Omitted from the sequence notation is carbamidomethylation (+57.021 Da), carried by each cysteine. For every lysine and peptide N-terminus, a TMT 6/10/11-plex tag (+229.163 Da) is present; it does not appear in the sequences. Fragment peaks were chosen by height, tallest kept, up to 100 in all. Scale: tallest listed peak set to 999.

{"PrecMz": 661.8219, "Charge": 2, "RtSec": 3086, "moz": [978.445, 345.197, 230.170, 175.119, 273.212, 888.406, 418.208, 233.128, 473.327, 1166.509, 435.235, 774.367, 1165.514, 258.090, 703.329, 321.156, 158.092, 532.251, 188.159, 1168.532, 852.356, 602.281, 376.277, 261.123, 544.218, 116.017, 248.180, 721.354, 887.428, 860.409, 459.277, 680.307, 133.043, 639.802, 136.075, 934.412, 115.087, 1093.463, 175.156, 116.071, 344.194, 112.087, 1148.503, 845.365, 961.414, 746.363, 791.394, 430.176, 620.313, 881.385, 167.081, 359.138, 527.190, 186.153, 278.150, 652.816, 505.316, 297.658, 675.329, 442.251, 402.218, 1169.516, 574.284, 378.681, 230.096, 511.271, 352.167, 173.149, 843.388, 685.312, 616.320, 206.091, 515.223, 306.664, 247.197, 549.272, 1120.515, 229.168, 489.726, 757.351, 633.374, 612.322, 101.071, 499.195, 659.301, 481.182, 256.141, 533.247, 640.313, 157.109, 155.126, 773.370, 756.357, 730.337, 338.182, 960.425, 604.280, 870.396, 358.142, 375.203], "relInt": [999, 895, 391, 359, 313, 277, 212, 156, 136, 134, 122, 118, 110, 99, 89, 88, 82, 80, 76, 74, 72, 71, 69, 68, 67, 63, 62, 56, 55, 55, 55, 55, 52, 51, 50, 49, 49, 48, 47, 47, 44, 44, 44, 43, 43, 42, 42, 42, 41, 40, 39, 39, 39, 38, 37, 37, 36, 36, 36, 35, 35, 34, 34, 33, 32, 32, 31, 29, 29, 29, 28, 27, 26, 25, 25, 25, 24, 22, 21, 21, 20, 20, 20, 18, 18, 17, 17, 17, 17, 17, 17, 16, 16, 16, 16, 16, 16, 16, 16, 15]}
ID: DPCTANPYR
How sure: firm, 99%
Could also be: none
Mods: only the fixed ones
Molecular formula: C53[13C]4H88N15[15N]O18S
Explained intensity: 65%
Cleavages seen: 8 of 8
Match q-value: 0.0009
Residues the ladder does not order: none
Labelled peaks: 112.087 imm R-NH3, 133.043 imm C(cam), 136.075 imm Y, 157.109 y1-H2O, 158.092 y1-NH3, 175.119 y1, 230.096 PC-CO internal, 230.170 cleaved tag, 233.128 PY-CO internal, 258.090 PC internal, 261.123 PY internal, 321.156 y2-NH3, 338.182 y2, 345.197 b1, 359.138 PCT internal, 418.208 y3-NH3, 430.176 PCTA internal, 435.235 y3, 442.251 b2, 489.726 y8++, 532.251 y4-NH3, 544.218 PCTAN internal, 549.272 y4, 574.284 a3, 602.281 b3, 620.313 y5, 652.816 prec-H2O++, 675.329 a4, 685.312 b4-H2O, 703.329 b4, 721.354 y6, 756.357 b5-H2O, 774.367 b5, 860.409 a6, 870.396 b6-H2O, 881.385 y7, 888.406 b6, 960.425 y8-H2O, 961.414 y8-NH3, 978.445 y8

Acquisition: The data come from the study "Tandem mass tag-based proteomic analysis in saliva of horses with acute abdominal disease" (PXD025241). Organism of origin: Equus caballus. Sample details: material: saliva; mixed conditions: acute abdominal disease and healthy horses with pooled internal standard. Digest: trypsin. Analysis was carried out on Q Exactive Plus.